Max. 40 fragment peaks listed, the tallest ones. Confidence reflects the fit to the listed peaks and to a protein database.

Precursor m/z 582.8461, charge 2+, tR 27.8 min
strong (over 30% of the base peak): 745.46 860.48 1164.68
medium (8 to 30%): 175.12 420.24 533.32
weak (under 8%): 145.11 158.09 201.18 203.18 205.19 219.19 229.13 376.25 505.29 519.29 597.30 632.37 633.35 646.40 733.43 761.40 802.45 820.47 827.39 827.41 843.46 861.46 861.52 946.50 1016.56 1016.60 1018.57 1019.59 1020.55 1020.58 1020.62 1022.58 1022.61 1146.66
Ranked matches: {"(itraq8)-DLLSSVAR": "99%"}
Mods: an iTRAQ 8-plex tag on the N-terminus
Chemical formula: C43[13C]7H89N14[15N]O16
Calculated mass: 1163.6817 Da
Mass error: -3.5 ppm
Backbone bonds with an ion: 6 of 7
Source protein: Annexin (PPP3CB, A0ABI7ZKJ9)
Protein positions: 423-430
Precursor neutral mass: 1163.678 Da
Matched peaks:
  158.09 y1-NH3
  175.12 y1
  229.13 y2-NH3
  420.24 b1
  519.29 y5
  533.32 b2
  632.37 y6
  646.40 b3
  733.43 b4
  745.46 y7
  802.45 b5-H2O
  820.47 b5
  1164.68 precursor

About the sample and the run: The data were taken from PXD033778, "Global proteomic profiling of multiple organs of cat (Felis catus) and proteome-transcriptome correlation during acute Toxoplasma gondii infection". The sample was sourced from Felis catus. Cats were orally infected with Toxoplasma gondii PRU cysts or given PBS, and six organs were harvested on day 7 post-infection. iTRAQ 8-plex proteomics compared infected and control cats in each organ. Experimental condition: time: 7 days post-infection. Cleaved with trypsin. MS/MS acquired on TripleTOF 5600.